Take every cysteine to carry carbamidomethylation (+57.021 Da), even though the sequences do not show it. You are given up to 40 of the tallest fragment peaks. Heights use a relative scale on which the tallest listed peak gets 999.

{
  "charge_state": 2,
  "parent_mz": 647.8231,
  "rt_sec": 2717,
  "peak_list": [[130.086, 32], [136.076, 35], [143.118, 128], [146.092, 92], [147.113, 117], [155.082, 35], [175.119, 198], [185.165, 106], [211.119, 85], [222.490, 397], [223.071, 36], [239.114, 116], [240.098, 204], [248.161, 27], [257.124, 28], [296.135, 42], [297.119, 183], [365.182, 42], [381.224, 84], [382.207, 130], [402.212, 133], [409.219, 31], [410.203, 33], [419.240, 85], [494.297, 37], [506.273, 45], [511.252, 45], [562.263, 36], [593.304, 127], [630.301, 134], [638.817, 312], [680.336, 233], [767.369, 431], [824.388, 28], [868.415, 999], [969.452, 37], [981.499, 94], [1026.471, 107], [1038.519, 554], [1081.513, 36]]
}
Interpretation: QQGITSSSSPFR - 99%
Intensity explained: 69% | Bond coverage: 9 of 11 | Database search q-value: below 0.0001 | From protein: Monoglyceride lipase (KK1_023519, A0A151T1Z7) | Protein's organism: Cajanus cajan | Observed mass: 1293.632 Da | Order not fixed by the main ion series: P10-F11
Interpreted peaks:
175.119  y1 +R
419.240  y3 +PF
506.273  y4 +S
593.304  y5 +S
680.336  y6 +S
767.369  y7 +S
868.415  y8 +T
981.499  y9 +I
1038.519  y10 +G
257.124  b2 +QQ
402.212  y3-NH3
239.114  b2-H2O
240.098  b2-NH3
296.135  b3-H2O
297.119  b3-NH3
409.219  b4-H2O
410.203  b4-NH3
511.252  b5-NH3
638.817  precursor-H2O^2+

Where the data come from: This one is from Cajanus cajan. Sample details: material: leaf. Protease used: trypsin. The spectra were recorded on Q Exactive HF.